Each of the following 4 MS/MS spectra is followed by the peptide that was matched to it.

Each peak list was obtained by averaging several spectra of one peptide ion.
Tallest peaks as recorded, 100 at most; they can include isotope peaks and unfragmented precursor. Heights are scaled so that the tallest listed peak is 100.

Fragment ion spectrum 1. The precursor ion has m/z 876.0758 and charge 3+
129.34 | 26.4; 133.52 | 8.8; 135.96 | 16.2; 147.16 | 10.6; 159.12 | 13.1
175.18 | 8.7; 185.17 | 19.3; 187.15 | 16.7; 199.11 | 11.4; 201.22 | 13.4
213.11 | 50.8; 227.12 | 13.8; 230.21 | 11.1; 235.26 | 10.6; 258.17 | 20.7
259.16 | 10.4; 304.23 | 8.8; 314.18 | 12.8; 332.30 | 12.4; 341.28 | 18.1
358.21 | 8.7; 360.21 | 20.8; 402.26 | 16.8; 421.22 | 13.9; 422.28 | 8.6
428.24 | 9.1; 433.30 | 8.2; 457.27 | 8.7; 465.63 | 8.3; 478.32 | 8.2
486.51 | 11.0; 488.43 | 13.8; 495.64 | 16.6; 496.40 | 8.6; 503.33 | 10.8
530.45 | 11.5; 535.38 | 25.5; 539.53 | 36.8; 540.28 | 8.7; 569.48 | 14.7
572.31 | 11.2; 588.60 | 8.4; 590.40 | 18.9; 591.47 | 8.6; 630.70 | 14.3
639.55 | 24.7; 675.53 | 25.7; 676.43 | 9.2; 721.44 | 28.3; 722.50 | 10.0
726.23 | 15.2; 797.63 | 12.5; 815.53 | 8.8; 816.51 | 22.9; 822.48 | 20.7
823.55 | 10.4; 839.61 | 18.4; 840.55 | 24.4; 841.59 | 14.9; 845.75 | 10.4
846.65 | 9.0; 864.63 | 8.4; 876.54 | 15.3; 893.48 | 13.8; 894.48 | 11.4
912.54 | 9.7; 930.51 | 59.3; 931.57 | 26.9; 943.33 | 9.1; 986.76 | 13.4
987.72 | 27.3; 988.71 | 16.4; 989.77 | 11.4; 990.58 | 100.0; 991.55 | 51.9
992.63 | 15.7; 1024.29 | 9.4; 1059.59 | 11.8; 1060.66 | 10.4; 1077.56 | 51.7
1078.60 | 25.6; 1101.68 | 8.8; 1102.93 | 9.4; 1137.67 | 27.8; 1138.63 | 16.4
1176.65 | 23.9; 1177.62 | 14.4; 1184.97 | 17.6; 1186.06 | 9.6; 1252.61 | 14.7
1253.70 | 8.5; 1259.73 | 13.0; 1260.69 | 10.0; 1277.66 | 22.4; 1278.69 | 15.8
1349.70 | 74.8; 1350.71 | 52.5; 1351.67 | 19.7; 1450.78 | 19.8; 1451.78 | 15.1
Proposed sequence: KGTN[+0.9840]TSPENFVTPDFPATWGAMEK
Match confidence: near certain
Elemental formula: C117H172N28O39S | Calculated mass: 2625.2057 Da | Explained intensity: 56%
Fragment matches:
* 147.16 = y1
* 478.32 = y4
* 535.38 = y5
* 721.44 = y6
* 822.48 = y7
* 893.48 = y8
* 990.58 = y9
* 1137.67 = y10
* 569.48 = y10^2
* 1252.61 = y11
* 1349.70 = y12
* 675.53 = y12^2
* 1450.78 = y13
* 726.23 = y13^2
* 402.26 = b4
* 503.33 = b5
* 590.40 = b6
* 816.51 = b8
* 930.51 = b9
* 1077.56 = b10
* 539.53 = b10^2
* 1176.65 = b11
* 1277.66 = b12
* 639.55 = b12^2
* 572.31 = b6-H2O
* 912.54 = b9-H2O
* 1059.59 = b10-H2O
* 1259.73 = b12-H2O
* 159.12 = imm. W
* 591.47 = b6 iso1
* 722.50 = y6 iso1
* 823.55 = y7 iso1
* 931.57 = b9 iso1
* 991.55 = y9 iso1
* 1078.60 = b10 iso1
* 1138.63 = y10 iso1
* 1177.62 = b11 iso1
* 1253.70 = y11 iso1
* 1260.69 = b12-H2O iso1
* 1278.69 = b12 iso1
* 1350.71 = y12 iso1
* 1451.78 = y13 iso1

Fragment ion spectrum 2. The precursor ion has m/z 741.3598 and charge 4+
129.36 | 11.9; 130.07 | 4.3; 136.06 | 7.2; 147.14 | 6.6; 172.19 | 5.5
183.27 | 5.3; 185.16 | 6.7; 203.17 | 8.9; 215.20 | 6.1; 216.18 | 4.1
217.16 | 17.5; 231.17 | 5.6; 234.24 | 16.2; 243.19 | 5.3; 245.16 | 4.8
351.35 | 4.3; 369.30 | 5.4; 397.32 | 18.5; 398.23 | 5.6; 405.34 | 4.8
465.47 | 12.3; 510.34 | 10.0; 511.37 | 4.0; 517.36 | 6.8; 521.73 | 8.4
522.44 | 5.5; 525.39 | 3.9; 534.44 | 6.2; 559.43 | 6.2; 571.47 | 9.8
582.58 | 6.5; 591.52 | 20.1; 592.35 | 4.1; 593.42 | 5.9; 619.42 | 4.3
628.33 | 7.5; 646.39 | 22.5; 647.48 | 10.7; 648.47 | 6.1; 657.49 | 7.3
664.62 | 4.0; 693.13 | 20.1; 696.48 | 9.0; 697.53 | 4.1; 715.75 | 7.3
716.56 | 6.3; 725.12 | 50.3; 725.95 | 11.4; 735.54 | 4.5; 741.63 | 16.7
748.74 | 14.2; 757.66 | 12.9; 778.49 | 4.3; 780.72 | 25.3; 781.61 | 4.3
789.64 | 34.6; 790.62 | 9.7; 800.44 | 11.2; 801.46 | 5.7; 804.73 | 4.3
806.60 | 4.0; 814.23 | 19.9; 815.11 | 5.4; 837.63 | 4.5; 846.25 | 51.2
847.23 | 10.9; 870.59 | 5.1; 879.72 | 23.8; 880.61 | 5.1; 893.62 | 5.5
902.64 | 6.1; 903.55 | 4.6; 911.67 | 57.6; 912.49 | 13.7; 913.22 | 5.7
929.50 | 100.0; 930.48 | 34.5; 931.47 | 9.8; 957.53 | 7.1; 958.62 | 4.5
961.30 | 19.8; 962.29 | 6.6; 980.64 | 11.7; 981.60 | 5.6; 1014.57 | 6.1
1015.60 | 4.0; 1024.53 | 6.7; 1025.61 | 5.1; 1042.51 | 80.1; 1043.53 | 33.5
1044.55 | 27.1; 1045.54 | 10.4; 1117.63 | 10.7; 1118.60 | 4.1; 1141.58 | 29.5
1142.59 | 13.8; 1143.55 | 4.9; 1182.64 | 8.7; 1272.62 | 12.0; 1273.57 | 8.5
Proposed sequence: KGTDDEPGEIVMIEGPIHSSNVM[+15.9949]LYSK
Match confidence: near certain
Elemental formula: C127H204N32O45S2 | Calculated mass: 2961.4100 Da | Explained intensity: 64%
Fragment matches:
* 147.14 = y1
* 234.24 = y2
* 397.32 = y3
* 510.34 = y4
* 657.49 = y5
* 870.59 = y7
* 957.53 = y8
* 1044.55 = y9
* 591.52 = y10^2
* 696.48 = y12^2
* 725.12 = y13^2
* 789.64 = y14^2
* 846.25 = y15^2
* 911.67 = y16^2
* 961.30 = y17^2
* 517.36 = b5
* 646.39 = b6
* 800.44 = b8
* 929.50 = b9
* 465.47 = b9^2
* 1042.51 = b10
* 521.73 = b10^2
* 1141.58 = b11
* 571.47 = b11^2
* 1272.62 = b12
* 217.16 = y2-NH3
* 628.33 = b6-H2O
* 1024.53 = b10-H2O
* 1014.57 = a10
* 136.06 = imm. Y
* 398.23 = y3 iso1
* 511.37 = y4 iso1
* 647.48 = b6 iso1
* 801.46 = b8 iso1
* 930.48 = b9 iso1
* 958.62 = y8 iso1
* 1043.53 = b10 iso1
* 1045.54 = y9 iso1
* 1142.59 = b11 iso1
* 1273.57 = b12 iso1

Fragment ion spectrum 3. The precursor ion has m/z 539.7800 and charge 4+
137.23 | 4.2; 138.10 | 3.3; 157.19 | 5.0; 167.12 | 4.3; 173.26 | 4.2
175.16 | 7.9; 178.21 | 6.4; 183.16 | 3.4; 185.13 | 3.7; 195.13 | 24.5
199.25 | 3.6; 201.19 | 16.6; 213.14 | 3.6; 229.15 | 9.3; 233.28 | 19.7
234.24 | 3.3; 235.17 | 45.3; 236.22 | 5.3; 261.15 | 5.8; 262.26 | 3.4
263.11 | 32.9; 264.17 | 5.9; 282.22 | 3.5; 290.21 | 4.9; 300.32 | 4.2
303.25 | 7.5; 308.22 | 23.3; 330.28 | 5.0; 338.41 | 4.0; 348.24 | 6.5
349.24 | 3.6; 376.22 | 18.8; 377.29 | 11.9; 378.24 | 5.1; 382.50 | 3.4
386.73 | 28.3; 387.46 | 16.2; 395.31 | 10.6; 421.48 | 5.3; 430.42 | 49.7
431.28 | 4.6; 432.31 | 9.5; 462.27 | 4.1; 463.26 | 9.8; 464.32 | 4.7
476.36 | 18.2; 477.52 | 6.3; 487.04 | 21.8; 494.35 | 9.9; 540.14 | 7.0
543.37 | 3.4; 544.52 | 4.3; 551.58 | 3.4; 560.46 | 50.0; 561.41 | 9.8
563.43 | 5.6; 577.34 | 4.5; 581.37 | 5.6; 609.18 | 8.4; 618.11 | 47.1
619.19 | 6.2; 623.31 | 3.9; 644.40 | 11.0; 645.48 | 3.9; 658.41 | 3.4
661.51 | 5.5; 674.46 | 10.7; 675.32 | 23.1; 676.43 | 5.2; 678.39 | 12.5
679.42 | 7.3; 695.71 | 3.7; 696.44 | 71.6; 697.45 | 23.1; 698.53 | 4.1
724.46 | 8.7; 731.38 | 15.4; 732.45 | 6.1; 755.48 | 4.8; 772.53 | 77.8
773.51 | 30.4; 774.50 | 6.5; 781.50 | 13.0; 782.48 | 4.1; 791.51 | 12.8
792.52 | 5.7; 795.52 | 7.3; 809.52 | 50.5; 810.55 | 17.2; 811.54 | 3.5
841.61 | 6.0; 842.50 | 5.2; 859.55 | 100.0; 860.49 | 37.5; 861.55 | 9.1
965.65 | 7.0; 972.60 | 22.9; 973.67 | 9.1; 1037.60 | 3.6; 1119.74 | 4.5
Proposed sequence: GHLSVSDLLDFISPDQERK
Match confidence: near certain
Elemental formula: C94H150N26O32 | Calculated mass: 2155.0909 Da | Explained intensity: 67%
Fragment matches:
* 303.25 = y2
* 432.31 = y3
* 560.46 = y4
* 675.32 = y5
* 772.53 = y6
* 386.73 = y6^2
* 859.55 = y7
* 430.42 = y7^2
* 972.60 = y8
* 487.04 = y8^2
* 1119.74 = y9
* 618.11 = y10^2
* 674.46 = y11^2
* 731.38 = y12^2
* 195.13 = b2
* 308.22 = b3
* 395.31 = b4
* 494.35 = b5
* 581.37 = b6
* 696.44 = b7
* 809.52 = b8
* 1037.60 = b10
* 543.37 = y4-NH3
* 658.41 = y5-NH3
* 755.48 = y6-NH3
* 290.21 = b3-H2O
* 476.36 = b5-H2O
* 563.43 = b6-H2O
* 678.39 = b7-H2O
* 791.51 = b8-H2O
* 781.50 = a8
* 477.52 = b5-H2O iso1
* 561.41 = y4 iso1
* 676.43 = y5 iso1
* 679.42 = b7-H2O iso1
* 697.45 = b7 iso1
* 773.51 = y6 iso1
* 792.52 = b8-H2O iso1
* 810.55 = b8 iso1
* 860.49 = y7 iso1
* 973.67 = y8 iso1

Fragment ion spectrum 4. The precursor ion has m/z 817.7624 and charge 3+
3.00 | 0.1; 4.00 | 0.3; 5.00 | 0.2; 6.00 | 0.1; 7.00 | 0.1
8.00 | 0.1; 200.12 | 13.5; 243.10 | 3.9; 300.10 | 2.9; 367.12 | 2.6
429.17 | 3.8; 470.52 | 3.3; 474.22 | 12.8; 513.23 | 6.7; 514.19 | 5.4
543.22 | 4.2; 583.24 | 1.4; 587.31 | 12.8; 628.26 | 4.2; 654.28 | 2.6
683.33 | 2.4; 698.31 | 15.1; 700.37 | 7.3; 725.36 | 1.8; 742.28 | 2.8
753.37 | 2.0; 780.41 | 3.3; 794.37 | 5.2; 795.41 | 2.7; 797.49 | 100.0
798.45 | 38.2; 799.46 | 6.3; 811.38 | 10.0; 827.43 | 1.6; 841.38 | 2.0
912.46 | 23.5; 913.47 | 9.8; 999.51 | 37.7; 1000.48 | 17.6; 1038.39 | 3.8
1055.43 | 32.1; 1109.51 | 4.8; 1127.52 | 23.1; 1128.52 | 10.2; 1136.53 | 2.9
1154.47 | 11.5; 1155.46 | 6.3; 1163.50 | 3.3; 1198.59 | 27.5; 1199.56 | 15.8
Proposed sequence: LAEAQNALEDVVAQSDPLLDALR
Match confidence: near certain
Elemental formula: C105H175N29O38 | Calculated mass: 2450.2653 Da | Explained intensity: 87%
Fragment matches:
* 474.22 = y4
* 587.31 = y5
* 700.37 = y6
* 797.49 = y7
* 912.46 = y8
* 999.51 = y9
* 1127.52 = y10
* 1198.59 = y11
* 513.23 = b5
* 698.31 = b7
* 811.38 = b8
* 1055.43 = b10
* 1154.47 = b11
* 683.33 = y6-NH3
* 780.41 = y7-NH3
* 1109.51 = y10-H2O
* 367.12 = b4-H2O
* 794.37 = b8-NH3
* 1038.39 = b10-NH3
* 1136.53 = b11-H2O
* 795.41 = b8-NH3 iso1
* 798.45 = y7 iso1
* 913.47 = y8 iso1
* 1000.48 = y9 iso1
* 1128.52 = y10 iso1
* 1155.46 = b11 iso1
* 1199.56 = y11 iso1

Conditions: organism=Zea mays. Fragmentation method: HCD. Fragment masses are of low resolution, good to about 0.5 m/z.